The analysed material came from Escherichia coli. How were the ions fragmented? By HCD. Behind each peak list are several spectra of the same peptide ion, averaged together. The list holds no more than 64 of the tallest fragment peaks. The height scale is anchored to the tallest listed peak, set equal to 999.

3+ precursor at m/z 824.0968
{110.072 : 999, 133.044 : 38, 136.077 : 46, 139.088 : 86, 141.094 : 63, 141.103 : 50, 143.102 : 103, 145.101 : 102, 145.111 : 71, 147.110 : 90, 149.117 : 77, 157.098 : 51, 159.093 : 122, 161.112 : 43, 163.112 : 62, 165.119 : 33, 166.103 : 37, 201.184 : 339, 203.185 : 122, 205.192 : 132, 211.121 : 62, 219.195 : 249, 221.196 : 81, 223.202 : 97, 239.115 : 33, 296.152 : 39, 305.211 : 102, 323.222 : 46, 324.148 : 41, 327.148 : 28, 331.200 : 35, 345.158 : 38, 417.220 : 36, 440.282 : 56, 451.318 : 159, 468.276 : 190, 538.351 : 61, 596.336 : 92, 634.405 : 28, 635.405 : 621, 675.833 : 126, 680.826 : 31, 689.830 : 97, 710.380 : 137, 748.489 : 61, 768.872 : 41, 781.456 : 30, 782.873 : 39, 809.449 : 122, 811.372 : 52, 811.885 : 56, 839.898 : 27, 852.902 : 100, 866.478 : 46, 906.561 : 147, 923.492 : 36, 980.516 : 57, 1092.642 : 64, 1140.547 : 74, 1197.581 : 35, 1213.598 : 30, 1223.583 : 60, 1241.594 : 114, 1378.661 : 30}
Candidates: {"(itraq8)-YQNVGGGC(cam)THWGTIPSK(itraq8)": "very strong"}
Formula: C95[13C]14H168N30[15N]2O31S | Calculated monoisotopic mass: 2469.2684 Da | Matched intensity: 65% | Bond coverage: 16 of 16 | From protein: Soluble pyridine nucleotide transhydrogenase (sthA, P27306) | Location: 38-54 | Taxon: Escherichia coli
Annotation: 451.32 y1, 538.35 y2, 635.41 y3, 748.49 y4, 906.56 y6, 1092.64 y7, 468.28 b1, 596.34 b2, 710.38 b3, 809.45 b4, 866.48 b5, 923.49 b6, 980.52 b7, 1140.55 b8, 1241.59 b9, 1378.66 b10, 689.83 b10^2, 782.87 b11^2, 811.37 b12^2, 1223.58 b9-H2O, 680.83 b10-H2O^2, 852.90 b13-H2O^2, 440.28 a1, 781.46 a4, 1213.60 a9, 157.10 int(VG), 211.12 int(TH-CO), 239.12 int(TH), 296.15 int(HW-CO), 324.15 int(HW), 327.15 int(WGT-H2O), 345.16 int(WGT), 110.07 imm H, 133.04 imm C(cam), 136.08 imm Y, 159.09 imm W, 305.21 intact tag, 811.89 b12^2 M+1